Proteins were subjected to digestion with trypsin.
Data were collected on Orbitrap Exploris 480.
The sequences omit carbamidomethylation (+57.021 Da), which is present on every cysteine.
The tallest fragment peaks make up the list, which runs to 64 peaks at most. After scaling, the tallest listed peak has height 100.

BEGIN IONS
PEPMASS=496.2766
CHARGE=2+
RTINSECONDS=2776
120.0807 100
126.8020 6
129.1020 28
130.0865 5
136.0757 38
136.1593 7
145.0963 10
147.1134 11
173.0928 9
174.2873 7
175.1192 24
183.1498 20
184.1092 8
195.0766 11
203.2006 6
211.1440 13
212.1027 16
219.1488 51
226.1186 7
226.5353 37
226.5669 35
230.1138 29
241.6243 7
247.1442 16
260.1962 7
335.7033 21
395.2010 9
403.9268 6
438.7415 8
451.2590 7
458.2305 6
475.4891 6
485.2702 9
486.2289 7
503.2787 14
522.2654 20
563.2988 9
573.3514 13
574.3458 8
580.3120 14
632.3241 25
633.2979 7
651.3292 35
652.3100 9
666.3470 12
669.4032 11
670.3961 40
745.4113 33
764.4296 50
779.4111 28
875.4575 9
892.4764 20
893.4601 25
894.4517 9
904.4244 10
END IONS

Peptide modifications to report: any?
No reportable modification.

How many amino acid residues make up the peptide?
8 amino acid residues.

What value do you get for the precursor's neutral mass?
990.539 Da, i.e. (m/z − 1.00728) × 2.

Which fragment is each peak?
147.1134 -> y1 +K | 260.1962 -> y2 +L | 503.2787 -> y4 +EN | 632.3241 -> y5 +E | 745.4113 -> y6 +L | 892.4764 -> y7 +F | 247.1442 -> b2 +VF | 129.1020 -> y1-H2O | 130.0865 -> y1-NH3 | 485.2702 -> y4-H2O | 875.4575 -> y7-NH3 | 219.1488 -> a2 | 120.0807 -> imm. F

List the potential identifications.
VFLEENLK
Match probability: 99%
Other contenders: n/a

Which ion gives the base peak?
m/z 120.0807 is labelled imm. F, which refers to the immonium ion of phenylalanine.

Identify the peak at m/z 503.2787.
At m/z 503.2787: y4, corresponding to the last 4 residues (ENLK), charge 1+.